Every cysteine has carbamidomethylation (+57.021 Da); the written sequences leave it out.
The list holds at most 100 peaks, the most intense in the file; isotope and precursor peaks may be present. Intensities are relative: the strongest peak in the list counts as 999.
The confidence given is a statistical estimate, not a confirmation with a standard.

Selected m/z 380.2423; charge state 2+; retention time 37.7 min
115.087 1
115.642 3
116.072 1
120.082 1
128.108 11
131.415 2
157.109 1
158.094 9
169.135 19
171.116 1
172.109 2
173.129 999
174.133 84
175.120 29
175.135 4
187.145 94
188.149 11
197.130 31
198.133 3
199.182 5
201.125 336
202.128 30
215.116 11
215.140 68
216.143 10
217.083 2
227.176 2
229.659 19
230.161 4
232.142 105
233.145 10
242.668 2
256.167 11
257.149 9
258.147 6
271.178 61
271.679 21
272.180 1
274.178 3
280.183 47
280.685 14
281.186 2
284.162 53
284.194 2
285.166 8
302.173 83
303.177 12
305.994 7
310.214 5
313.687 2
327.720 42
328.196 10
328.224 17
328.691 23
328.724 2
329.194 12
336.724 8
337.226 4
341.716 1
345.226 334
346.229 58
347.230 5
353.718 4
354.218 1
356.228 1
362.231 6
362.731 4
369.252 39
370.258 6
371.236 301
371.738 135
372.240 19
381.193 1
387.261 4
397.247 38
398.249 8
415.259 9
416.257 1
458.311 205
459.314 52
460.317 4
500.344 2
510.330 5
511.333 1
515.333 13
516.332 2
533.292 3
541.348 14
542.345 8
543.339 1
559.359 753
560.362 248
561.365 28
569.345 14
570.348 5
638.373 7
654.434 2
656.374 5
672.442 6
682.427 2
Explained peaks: 175.12 y_1; 232.14 y_2; 345.23 y_3; 458.31 y_4; 229.66 y_4^2; 559.36 y_5; 280.18 y_5^2; 672.44 y_6; 336.72 y_6^2; 201.13 b_2; 302.17 b_3; 415.26 b_4; 157.11 y_1-18; 158.09 y_1-17; 215.12 y_2-17; 328.20 y_3-17; 541.35 y_5-18; 271.18 y_5-18^2; 654.43 y_6-18; 327.72 y_6-18^2; 284.16 b_3-18; 397.25 b_4-18; 510.33 b_5-18; 173.13 a_2; 274.18 a_3; 387.26 a_4; 371.24 precursor-18^2; 171.12 int(LG); 187.15 int(LT-28); 197.13 int(LT-18); 199.18 int(IL-28); 215.14 int(LT); 227.18 int(IL); 310.21 int(LTI-18); 328.22 int(LTI); 174.13 a_2 isotope; 175.14 a_2 2nd isotope; 188.15 int(LT-28) isotope; 198.13 int(LT-18) isotope; 202.13 b_2 isotope; 216.14 int(LT) isotope; 230.16 y_4^2 isotope; 233.15 y_2 isotope; 271.68 y_5-18^2 isotope; 272.18 y_5-18^2 2nd isotope; 280.69 y_5^2 isotope; 281.19 y_5^2 2nd isotope; 285.17 b_3-18 isotope; 303.18 b_3 isotope; 337.23 y_6^2 isotope; 346.23 y_3 isotope; 347.23 y_3 2nd isotope; 371.74 precursor-18^2 isotope; 372.24 precursor-18^2 2nd isotope; 398.25 b_4-18 isotope; 459.31 y_4 isotope; 460.32 y_4 2nd isotope; 511.33 b_5-18 isotope; 560.36 y_5 isotope; 561.37 y_5 2nd isotope
Proposed peptide: SLTILGR [firm, 98%]
PTMs: none
Monoisotopic mass: 758.4650 Da
Share of listed intensity explained: 95%
Bonds covered: 6 of 6
Protein: EF-hand domain-containing protein 1 (EFHC1, Q5JVL4)

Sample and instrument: Taxonomy: Homo sapiens. The sample was digested using trypsin. The fragments were produced by HCD.